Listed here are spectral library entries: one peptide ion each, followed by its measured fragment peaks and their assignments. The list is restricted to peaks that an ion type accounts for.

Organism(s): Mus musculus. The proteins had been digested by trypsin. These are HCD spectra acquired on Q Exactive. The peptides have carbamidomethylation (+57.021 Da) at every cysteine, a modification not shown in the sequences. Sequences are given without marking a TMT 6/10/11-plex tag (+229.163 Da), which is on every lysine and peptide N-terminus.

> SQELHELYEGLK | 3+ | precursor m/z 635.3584
102.056 3 immonium E
110.072 100 immonium H
136.076 12 immonium Y
223.156 3 LH-CO internal
230.171 37 whole tag
249.099 6 HE-H2O internal
251.151 6 LH internal
267.110 7 HE internal
317.203 7 b1
376.276 31 y1
412.728 42 b5++
445.262 9 b2
468.245 3 b6-H2O++
477.249 39 b6++
489.360 5 y2
533.790 6 b7++
546.312 13 a3
546.382 29 y3
574.305 59 b3
657.415 6 y4-H2O
659.394 9 a4
675.425 15 y4
687.389 67 b4
838.489 14 y5
951.571 5 y6
Estimated confidence: very strong